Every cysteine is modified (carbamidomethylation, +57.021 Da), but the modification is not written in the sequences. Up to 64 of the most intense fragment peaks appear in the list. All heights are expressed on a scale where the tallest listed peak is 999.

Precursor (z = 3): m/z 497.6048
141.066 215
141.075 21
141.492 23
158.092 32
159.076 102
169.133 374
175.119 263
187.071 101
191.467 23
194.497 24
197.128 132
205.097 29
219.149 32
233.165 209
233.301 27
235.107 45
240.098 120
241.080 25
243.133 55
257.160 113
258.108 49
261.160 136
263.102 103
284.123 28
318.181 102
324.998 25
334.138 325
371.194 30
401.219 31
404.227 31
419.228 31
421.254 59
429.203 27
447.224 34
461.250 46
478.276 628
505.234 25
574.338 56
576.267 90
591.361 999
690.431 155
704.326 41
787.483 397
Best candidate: ADFLEQPVLGFVR
Conf.: high, 99%
PTMs: none
Chemical formula: C70H107N17O19
Mass error: -0.2 ppm
Bonds covered: 10 of 12
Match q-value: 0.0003
Taxon: Homo sapiens
Order not shown by the fragments: A1-D2, F11-V12
What each peak is: {"y1-NH3": 158.092, "a2": 159.076, "internal PV-CO": 169.133, "y1": 175.119, "b2": 187.071, "internal PV": 197.128, "internal GF": 205.097, "internal FL-CO": 233.165, "internal DF-CO": 235.107, "internal EQ-H2O": 240.098, "internal LE": 243.133, "y2-NH3": 257.160, "internal EQ": 258.108, "internal FL": 261.160, "internal DF": 263.102, "internal LGF": 318.181, "b3": 334.138, "internal LEQ": 371.194, "y3-NH3": 404.227, "a4": 419.228, "y3": 421.254, "b4": 447.224, "y4-NH3": 461.250, "y4": 478.276, "y5-NH3": 574.338, "b5": 576.267, "y5": 591.361, "y6": 690.431, "b6": 704.326, "y7": 787.483}

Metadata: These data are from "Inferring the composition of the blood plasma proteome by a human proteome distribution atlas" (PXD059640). In terms of species, the sample is from Homo sapiens. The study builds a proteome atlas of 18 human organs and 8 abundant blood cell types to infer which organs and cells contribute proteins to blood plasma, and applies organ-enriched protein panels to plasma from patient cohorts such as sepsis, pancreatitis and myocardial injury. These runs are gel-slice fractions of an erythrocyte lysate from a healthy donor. The peptides come from proteins digested with trypsin. MS/MS on Q Exactive, fragmentation by HCD.